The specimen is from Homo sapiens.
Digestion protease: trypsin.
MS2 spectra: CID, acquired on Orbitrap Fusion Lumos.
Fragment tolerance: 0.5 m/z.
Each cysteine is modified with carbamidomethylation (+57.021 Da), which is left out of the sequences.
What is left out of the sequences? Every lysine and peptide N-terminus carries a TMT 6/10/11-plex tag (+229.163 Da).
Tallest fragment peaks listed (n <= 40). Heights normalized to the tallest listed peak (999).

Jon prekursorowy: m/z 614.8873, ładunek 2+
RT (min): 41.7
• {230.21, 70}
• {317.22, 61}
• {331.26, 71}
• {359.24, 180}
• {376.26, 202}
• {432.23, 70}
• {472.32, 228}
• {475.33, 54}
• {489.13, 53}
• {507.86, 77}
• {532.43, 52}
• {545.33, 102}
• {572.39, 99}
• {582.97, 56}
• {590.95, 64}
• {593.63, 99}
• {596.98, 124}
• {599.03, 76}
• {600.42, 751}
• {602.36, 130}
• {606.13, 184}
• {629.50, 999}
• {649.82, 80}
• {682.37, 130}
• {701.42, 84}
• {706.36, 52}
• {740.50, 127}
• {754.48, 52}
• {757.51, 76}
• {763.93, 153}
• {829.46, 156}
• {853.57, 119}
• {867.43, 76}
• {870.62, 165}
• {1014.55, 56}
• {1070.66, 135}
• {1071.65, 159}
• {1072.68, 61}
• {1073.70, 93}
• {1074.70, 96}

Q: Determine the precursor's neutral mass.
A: 1227.760 Da, which is the difference m/z − 1.00728 multiplied by 2.

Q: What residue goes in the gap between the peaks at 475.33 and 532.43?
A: The residue mass of glycine (G) is 57.02, which matches the gap of 57.10.

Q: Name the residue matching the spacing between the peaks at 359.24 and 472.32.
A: A gap of 113.08 fits leucine or isoleucine (L/I), residue mass 113.08.

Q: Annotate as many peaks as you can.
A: {"331.26": "a1", "359.24": "b1", "376.26": "y1", "472.32": "b2", "475.33": "y2", "532.43": "y3", "572.39": "a3", "600.42": "b3", "606.13": "p-18^2+", "629.50": "y4", "740.50": "y5-17", "754.48": "b5", "757.51": "y5", "853.57": "b6", "870.62": "y6"}

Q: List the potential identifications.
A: ELQPGVK 99%